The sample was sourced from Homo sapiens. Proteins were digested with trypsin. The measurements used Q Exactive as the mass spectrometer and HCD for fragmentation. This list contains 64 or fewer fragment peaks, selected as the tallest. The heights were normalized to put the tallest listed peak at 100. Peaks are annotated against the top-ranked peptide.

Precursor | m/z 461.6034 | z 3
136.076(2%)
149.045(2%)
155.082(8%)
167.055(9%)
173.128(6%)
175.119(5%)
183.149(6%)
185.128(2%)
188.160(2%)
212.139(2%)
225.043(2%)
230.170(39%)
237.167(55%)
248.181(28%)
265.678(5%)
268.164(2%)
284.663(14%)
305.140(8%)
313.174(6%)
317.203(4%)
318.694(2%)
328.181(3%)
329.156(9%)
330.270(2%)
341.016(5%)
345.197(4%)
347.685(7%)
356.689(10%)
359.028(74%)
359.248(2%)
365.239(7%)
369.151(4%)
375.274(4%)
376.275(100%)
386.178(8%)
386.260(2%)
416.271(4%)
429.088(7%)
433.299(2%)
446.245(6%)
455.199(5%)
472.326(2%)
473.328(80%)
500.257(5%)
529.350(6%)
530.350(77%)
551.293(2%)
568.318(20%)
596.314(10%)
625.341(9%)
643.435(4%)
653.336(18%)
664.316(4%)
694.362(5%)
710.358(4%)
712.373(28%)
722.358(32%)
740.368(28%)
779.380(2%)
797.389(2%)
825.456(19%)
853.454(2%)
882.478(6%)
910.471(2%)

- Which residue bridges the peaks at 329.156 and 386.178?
  The two peaks differ by 57.022; this matches glycine (G), residue mass 57.021.

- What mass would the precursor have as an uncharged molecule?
  1381.788 Da, i.e. (m/z − 1.00728) × 3.

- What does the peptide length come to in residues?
  Residue count: 12.

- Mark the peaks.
  * 376.275 = y1 +K[TMT6plex]
* 473.328 = y2 +P
* 237.167 = y2++
* 530.350 = y3 +G
* 265.678 = y3++
* 643.435 = y4 +I
* 329.156 = b3 +GDR
* 386.178 = b4 +G
* 596.314 = b6 +PI
* 653.336 = b7 +G
* 740.368 = b8 +S
* 853.454 = b9 +I
* 910.471 = b10 +G
* 359.248 = y1-NH3
* 369.151 = b4-NH3
* 722.358 = b8-H2O
* 568.318 = a6
* 625.341 = a7
* 712.373 = a8
* 825.456 = a9
* 882.478 = a10
* 155.082 = internal-GP
* 268.164 = internal-GPI
* 230.170 = cleaved tag

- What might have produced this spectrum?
  GDRGPIGSIGPK[TMT6plex] (prob. 0.99)

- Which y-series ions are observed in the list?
  y1, y2, y3 and y4.

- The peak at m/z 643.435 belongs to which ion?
  m/z 643.435 is assigned as y4, that is, the last 4 residues (IGPK), charge 1+.